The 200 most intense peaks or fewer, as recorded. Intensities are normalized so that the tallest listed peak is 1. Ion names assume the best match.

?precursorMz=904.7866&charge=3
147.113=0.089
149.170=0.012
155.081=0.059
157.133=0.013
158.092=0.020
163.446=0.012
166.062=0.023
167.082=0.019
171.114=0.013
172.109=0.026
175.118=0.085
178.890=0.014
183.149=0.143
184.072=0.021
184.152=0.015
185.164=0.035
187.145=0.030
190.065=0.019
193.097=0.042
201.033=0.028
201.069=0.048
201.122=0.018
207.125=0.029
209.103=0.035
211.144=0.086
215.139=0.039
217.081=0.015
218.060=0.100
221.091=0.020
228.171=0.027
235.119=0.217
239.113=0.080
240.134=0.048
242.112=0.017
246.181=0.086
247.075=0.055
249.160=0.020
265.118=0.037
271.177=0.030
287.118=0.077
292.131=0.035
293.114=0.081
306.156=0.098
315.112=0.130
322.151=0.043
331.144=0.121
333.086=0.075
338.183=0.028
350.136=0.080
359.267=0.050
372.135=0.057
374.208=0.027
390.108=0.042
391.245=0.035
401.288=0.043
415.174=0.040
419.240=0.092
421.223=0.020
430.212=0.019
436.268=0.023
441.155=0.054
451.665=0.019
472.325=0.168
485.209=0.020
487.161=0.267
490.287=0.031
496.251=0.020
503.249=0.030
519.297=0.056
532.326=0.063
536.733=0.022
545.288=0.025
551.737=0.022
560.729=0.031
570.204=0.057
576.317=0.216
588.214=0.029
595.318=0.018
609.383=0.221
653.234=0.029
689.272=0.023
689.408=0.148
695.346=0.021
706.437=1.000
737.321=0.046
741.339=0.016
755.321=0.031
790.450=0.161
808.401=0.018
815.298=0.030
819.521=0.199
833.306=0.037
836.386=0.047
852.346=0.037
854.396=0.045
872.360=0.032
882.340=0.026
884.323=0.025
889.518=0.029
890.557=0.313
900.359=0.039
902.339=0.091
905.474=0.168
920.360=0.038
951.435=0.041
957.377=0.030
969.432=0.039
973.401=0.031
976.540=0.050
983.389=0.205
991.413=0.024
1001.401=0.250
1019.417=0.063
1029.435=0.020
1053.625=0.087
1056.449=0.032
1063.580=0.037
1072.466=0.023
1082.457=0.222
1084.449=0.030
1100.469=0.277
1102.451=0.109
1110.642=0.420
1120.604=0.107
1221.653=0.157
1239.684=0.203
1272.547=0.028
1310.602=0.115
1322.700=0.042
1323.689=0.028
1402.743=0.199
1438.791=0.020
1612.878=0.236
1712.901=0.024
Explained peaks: y1-17 at 158.092, y1 at 175.118, internal PI-28 at 183.149, internal PI-28 13C at 184.152, internal GY-28 at 193.097, internal VT at 201.122, internal PH-28 at 207.125, internal HA at 209.103, internal PI at 211.144, internal GY at 221.091, internal PH at 235.119, internal TH at 239.113, b2 at 247.075, internal YE-28 at 265.118, y2-17 at 271.177, internal GYA at 292.131, internal YE at 293.114, internal PHA at 306.156, internal VTH at 338.183, internal YEG at 350.136, internal PIY at 374.208, y3 at 401.288, internal ALPH at 419.240, y4 at 472.325, internal PIYE at 503.249, internal PHAIL at 532.326, y5 at 609.383, y6-17 at 689.408, y6 at 706.437, y7 at 819.521, a9 at 872.360, b9-18 at 882.340, y8 at 890.557, b9 at 900.359, a10 at 973.401, b10-18 at 983.389, b10 at 1001.401, y9 at 1053.625, b11-18 at 1082.457, b11 at 1100.469, y10 at 1110.642, y11 at 1239.684, b13 at 1310.602, y12 at 1402.743, y14 at 1612.878
Leading candidate: MDSGDGVTHTVPIYEGYALPHAILR (near certain, 99%)
Modified residues: none
Calculated monoisotopic mass: 2711.3377 Da
Precursor mass error: +0.1 ppm
Intensity explained: 58%
Bonds covered: 15 of 24
Neutral mass: 2711.338 Da
Peptide ends: one end was not made by the enzyme
Order taken from the database: M1-D2, S3-H9, P12-I13

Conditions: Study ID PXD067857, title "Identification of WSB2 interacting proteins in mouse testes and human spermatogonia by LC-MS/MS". Organisms in this study: Homo sapiens and Mus musculus. Experimental condition: material: testis lysate; treatment: anti-WSB2 pull-down. enzyme=trypsin. Analysis was carried out on Orbitrap Fusion Lumos. Multiply charged fragments may be listed at their singly charged m/z, since the data were charge-deconvoluted.